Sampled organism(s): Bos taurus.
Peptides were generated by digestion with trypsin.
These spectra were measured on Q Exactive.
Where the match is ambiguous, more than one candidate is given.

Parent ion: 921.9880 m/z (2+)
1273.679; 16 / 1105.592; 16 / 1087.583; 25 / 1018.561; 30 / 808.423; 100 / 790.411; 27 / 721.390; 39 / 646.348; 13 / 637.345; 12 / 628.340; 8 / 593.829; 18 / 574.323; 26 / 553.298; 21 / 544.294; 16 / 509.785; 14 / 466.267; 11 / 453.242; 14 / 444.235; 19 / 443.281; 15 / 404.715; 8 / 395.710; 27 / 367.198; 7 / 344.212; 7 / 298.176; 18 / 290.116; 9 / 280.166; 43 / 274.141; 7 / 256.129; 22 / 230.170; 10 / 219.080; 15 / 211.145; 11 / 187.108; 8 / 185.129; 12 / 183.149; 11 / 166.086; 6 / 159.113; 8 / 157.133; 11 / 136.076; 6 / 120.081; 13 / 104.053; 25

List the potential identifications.
[TMT6plex]-NVMFSPLSVSMALAF
Match probability: 99%

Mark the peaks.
[(166.09, "y1"), (344.21, "b1"), (443.28, "b2"), (574.32, "b3"), (721.39, "b4"), (808.42, "b5"), (1018.56, "b7"), (1105.59, "b8"), (790.41, "b5-H2O"), (1087.58, "b8-H2O"), (1273.68, "b10-H2O"), (157.13, "internal-AL-CO"), (159.11, "internal-SV-CO"), (183.15, "internal-PL-CO"), (185.13, "internal-AL"), (187.11, "internal-SV"), (211.15, "internal-PL"), (219.08, "internal-SM"), (256.13, "internal-SVS-H2O"), (274.14, "internal-SVS"), (280.17, "internal-SPL-H2O"), (290.12, "internal-SMA"), (298.18, "internal-SPL"), (104.05, "M immonium"), (120.08, "F immonium"), (230.17, "whole tag")]

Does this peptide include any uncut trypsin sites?
None.

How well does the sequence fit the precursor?
Theory gives m/z 921.9884; the error is then -0.4 ppm.

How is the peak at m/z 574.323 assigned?
m/z: 574.323 | Ion: b3 | Description: the first 3 residues (NVM), charge 1+